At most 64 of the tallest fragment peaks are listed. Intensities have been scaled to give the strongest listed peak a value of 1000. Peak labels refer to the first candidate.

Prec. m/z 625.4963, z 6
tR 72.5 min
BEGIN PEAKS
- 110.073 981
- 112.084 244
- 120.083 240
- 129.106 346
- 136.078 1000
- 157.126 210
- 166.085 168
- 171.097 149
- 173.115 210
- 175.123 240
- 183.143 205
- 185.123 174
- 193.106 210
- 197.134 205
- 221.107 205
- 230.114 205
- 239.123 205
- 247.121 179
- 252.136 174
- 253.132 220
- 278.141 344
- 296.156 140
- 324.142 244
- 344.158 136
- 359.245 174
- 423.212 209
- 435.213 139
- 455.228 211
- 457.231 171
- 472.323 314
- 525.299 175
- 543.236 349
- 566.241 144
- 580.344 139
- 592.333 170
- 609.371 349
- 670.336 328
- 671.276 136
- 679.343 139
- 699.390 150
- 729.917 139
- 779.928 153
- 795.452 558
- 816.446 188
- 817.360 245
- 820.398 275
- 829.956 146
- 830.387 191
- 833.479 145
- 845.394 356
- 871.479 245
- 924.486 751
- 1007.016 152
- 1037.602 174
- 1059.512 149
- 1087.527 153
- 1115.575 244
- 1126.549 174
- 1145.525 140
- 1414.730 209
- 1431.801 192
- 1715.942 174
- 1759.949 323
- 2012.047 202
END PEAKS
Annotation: 136.078 = imm Y, 110.073 = imm H, 924.486 = y8, 795.452 = y7, 845.394 = b6-NH3, 609.371 = y5, 1759.949 = b15, 472.323 = y4, 871.479 = b15-H2O^2, 175.123 = y1, 230.114 = int(TAG), 2012.047 = b17, 359.245 = y3, 1037.602 = y9, 1126.549 = b9-NH3, 1087.527 = y20-NH3^2, 829.956 = b14^2
Putative IDs:
#1 RQEEYRPLALTTVTTHDLPPTAGYLEGEHIALR: fairly confident
Formula: C166H263N47O52; Calculated mass: 3746.9380 Da; Mass error: -1.0 ppm; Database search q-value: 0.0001; Protein: 4-alpha-glucanotransferase (Cgl2297, Q8NNA7); Position in protein: 545-577; Organism: Corynebacterium glutamicum; Precursor neutral mass: 3746.934 Da

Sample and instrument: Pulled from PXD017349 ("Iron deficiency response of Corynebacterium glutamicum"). This one is from Corynebacterium glutamicum ATCC 13032. Digestion: trypsin. Source instrument: TripleTOF 6600.